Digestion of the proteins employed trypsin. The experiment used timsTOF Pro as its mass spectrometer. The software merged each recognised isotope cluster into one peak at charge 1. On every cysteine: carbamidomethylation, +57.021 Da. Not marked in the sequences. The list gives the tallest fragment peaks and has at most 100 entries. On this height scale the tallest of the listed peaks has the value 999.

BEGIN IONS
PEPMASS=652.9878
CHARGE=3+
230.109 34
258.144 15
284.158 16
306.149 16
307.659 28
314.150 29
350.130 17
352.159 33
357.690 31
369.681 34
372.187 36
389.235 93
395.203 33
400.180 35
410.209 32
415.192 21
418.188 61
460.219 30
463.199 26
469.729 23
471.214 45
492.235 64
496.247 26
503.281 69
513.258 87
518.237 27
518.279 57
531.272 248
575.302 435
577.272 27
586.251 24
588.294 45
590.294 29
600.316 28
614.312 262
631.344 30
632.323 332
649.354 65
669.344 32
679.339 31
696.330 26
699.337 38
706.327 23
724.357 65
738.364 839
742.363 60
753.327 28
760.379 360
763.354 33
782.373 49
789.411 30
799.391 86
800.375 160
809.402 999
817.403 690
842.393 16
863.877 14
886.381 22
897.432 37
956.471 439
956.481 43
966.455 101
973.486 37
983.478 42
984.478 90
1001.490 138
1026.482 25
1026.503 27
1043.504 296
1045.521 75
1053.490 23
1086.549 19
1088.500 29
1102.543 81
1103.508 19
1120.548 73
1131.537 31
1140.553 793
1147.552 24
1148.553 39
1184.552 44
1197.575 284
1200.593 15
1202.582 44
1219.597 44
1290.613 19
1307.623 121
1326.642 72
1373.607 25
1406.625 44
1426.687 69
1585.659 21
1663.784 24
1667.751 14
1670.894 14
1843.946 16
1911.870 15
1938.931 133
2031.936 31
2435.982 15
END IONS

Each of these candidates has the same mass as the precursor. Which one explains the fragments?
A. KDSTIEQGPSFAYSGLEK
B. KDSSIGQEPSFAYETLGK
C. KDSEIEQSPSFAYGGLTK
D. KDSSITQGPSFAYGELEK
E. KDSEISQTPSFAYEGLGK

The answer is D, KDSSITQGPSFAYGELEK.

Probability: 0.99
Assigned peaks: 258.144: y2-H2O+; 307.659: b6-H2O++; 369.681: y6++; 372.187: b7-NH3++; 389.235: y3+; 400.180: b4-H2O+; 418.188: b4+; 469.729: y8-H2O++; 492.235: b10-H2O++; 503.281: a5+; 513.258: b5-H2O+; 518.279: y4+; 531.272: b5+; 575.302: y5+; 590.294: y11-H2O++; 614.312: b6-H2O+; 632.323: b6+; 738.364: y6+; 742.363: b7-H2O+; 760.379: b7+; 789.411: a8+; 799.391: b8-H2O+; 800.375: b8-NH3+; 809.402: y7+; 817.403: b8+; 897.432: b9-NH3+; 956.471: y8+; 973.486: a10+; 983.478: b10-H2O+; 1001.490: b10+; 1026.482: y9-NH3+; 1043.504: y9+; 1131.537: b11-NH3+; 1140.553: y10+; 1148.553: b11+; 1197.575: y11+; 1202.582: b12-NH3+; 1219.597: b12+; 1307.623: y12-H2O+; 1426.687: y13+; 1663.784: b16-H2O+